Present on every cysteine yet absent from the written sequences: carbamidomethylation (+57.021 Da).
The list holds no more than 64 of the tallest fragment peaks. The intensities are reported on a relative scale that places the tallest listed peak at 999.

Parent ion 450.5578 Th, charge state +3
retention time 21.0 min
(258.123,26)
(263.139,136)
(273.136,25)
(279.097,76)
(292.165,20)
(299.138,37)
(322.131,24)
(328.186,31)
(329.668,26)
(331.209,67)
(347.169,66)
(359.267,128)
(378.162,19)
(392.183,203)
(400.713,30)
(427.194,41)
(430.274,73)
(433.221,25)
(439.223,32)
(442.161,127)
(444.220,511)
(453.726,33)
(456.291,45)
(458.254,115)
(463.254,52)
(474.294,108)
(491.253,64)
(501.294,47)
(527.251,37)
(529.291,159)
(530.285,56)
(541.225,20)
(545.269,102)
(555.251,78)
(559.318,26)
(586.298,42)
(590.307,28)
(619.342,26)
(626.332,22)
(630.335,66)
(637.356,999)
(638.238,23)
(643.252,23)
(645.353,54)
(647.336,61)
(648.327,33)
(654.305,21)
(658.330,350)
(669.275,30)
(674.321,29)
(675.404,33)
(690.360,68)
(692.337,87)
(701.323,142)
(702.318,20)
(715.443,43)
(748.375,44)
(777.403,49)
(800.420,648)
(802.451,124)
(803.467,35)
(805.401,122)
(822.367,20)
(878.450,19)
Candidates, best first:
#1 RGPFAEFTPGDR (firm)
Precursor mass error: -0.6 ppm
Cleavages seen: 6 of 11
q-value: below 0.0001
From protein: GMP synthase [glutamine-hydrolyzing] (guaA, Q1D5W6)
Taxon: Myxococcus xanthus
Measured neutral mass: 1348.652 Da
Stretches of unproven order: R1-F4, G10-R12
Annotation: y3 at 347.169, y4 at 444.220, y5 at 545.269, y5++ at 273.136, y6 at 692.337, b4 at 458.254, b5 at 529.291, b6 at 658.330, b6++ at 329.668, b7 at 805.401, b8++ at 453.726, y4-NH3 at 427.194, y5-H2O at 527.251, y6-H2O at 674.321, a5 at 501.294, a6 at 630.335, a7 at 777.403
Likely interfering peptide: VYYDLVK, charge 2, m/z 450.25; its peaks: b2 at 263.139, y3 at 359.267, y4 at 474.294, y5 at 637.356, y6 at 800.420

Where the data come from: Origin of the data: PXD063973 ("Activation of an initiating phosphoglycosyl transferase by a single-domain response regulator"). The sample analysed here came from Myxococcus xanthus DK 1622. Experimental condition: strain: DK1622 background; material: cells. Enzyme used for proteolysis: trypsin. Which instrument and fragmentation? Orbitrap Exploris 480 and HCD.